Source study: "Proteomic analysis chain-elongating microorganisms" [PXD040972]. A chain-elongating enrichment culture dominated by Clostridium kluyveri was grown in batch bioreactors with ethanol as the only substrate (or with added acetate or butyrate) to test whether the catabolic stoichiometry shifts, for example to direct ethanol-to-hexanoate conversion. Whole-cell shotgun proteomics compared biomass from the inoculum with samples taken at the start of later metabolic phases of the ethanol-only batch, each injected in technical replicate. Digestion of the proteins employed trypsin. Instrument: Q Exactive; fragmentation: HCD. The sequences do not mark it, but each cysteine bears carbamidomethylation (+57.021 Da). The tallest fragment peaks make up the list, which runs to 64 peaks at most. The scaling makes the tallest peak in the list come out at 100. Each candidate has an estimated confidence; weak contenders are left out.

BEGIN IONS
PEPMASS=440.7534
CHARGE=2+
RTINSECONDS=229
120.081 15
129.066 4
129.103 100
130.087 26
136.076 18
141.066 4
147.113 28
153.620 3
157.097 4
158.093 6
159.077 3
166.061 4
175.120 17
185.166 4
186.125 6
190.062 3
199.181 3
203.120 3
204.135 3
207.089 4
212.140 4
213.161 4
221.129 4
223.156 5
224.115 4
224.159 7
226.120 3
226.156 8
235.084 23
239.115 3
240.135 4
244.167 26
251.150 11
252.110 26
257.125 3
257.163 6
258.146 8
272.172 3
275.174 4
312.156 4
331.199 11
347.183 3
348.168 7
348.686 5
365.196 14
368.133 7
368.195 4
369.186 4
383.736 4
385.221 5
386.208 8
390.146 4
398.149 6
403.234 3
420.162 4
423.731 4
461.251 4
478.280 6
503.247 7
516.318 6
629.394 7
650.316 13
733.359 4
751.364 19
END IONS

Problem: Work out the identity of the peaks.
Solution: y1 +K 147.11, y2 +Q 275.17, y3 +Q 403.23, y4 +I 516.32, y5 +L 629.39, y6^2 +H 383.74, b2 +NH 252.11, b3 +L 365.20, b4 +I 478.28, y1-H2O 129.10, y1-NH3 130.09, y2-H2O 257.16, y2-NH3 258.15, y3-H2O 385.22, y3-NH3 386.21, b2-NH3 235.08, b3-H2O 347.18, b3-NH3 348.17, b4-NH3 461.25, a2 224.12

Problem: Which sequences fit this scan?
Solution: NHLIQQK - 99%